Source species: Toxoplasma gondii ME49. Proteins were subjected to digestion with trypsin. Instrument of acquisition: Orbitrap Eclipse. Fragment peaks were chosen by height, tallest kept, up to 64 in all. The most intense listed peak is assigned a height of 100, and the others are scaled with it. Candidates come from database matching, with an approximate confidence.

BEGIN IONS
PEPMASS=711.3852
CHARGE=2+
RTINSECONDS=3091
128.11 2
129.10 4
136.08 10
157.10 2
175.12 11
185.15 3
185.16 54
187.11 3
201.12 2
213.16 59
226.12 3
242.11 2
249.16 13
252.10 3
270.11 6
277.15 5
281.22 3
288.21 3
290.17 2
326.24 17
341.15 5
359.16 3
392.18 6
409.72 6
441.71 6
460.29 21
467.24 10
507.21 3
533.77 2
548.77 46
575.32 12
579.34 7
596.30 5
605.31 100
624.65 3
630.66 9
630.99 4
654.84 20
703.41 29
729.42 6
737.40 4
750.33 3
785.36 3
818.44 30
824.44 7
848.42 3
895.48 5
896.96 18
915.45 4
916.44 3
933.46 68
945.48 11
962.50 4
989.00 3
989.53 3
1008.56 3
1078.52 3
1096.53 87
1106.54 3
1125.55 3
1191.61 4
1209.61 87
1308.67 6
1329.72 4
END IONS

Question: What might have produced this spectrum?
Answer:
1) LVLYDDKDTALR - 0.99

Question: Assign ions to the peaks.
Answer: immonium Y at 136.08, y1 at 175.12, a2 at 185.16, b2 at 213.16, LY-CO internal at 249.16, LY internal at 277.15, y2 at 288.21, b3 at 326.24, DDK internal at 359.16, LYD internal at 392.18, y7 2+ at 409.72, y4 at 460.29, y8 2+ at 467.24, LYDD internal at 507.21, y9 2+ at 548.77, y5 at 575.32, y10-H2O 2+ at 596.30, y10 2+ at 605.31, y11 2+ at 654.84, y6 at 703.41, y7 at 818.44, y8-H2O at 915.45, y8-NH3 at 916.44, y8 at 933.46, y9-H2O at 1078.52, y9 at 1096.53, y10-H2O at 1191.61, y10 at 1209.61

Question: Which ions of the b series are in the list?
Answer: b2 and b3.

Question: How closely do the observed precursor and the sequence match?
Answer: A theoretical m/z of 711.3854 puts the error at -0.2 ppm.

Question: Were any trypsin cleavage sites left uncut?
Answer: n = 1; after K7.